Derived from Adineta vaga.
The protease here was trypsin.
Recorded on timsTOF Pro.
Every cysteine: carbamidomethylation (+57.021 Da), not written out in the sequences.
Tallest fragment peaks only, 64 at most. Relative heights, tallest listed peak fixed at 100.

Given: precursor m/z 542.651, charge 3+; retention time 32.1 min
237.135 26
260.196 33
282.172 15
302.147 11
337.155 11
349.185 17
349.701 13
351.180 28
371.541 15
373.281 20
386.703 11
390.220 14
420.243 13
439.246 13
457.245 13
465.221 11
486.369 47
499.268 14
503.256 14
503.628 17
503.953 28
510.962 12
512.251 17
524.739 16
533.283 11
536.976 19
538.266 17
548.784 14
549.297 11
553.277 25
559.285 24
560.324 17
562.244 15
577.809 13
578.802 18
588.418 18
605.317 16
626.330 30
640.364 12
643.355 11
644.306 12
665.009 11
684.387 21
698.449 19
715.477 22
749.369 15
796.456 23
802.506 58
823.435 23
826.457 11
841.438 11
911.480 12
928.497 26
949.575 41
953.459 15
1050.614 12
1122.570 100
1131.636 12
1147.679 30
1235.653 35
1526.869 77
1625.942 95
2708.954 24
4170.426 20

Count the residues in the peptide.
It contains 14 residues.

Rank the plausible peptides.
VHNKPTFSQTILLK (confidence 0.99)

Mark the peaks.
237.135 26 b2
260.196 33 y2
282.172 15 n/a
302.147 11 n/a
337.155 11 n/a
349.185 17 n/a
349.701 13 n/a
351.180 28 b3
371.541 15 n/a
373.281 20 y3
386.703 11 n/a
390.220 14 n/a
420.243 13 n/a
439.246 13 n/a
457.245 13 n/a
465.221 11 n/a
486.369 47 y4
499.268 14 n/a
503.256 14 n/a
503.628 17 n/a
503.953 28 n/a
510.962 12 n/a
512.251 17 n/a
524.739 16 n/a
533.283 11 n/a
536.976 19 p-NH3^3+
538.266 17 n/a
548.784 14 n/a
549.297 11 n/a
553.277 25 n/a
559.285 24 n/a
560.324 17 n/a
562.244 15 n/a
577.809 13 n/a
578.802 18 n/a
588.418 18 n/a
605.317 16 n/a
626.330 30 n/a
640.364 12 n/a
643.355 11 n/a
644.306 12 n/a
665.009 11 n/a
684.387 21 n/a
698.449 19 y6-NH3
715.477 22 y6
749.369 15 n/a
796.456 23 n/a
802.506 58 y7
823.435 23 n/a
826.457 11 n/a
841.438 11 n/a
911.480 12 b8
928.497 26 n/a
949.575 41 y8
953.459 15 n/a
1050.614 12 y9
1122.570 100 b10-H2O
1131.636 12 n/a
1147.679 30 y10
1235.653 35 b11-H2O
1526.869 77 y13
1625.942 95 p
2708.954 24 n/a
4170.426 20 n/a

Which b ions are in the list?
b2, b3 and b8.

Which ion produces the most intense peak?
m/z 1122.570 = b10-H2O; the first 10 residues (VHNKPTFSQT), charge 1+ after loss of water.

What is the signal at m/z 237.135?
The ion observed at m/z 237.135 is b2. It represents the first 2 residues (VH), charge 1+.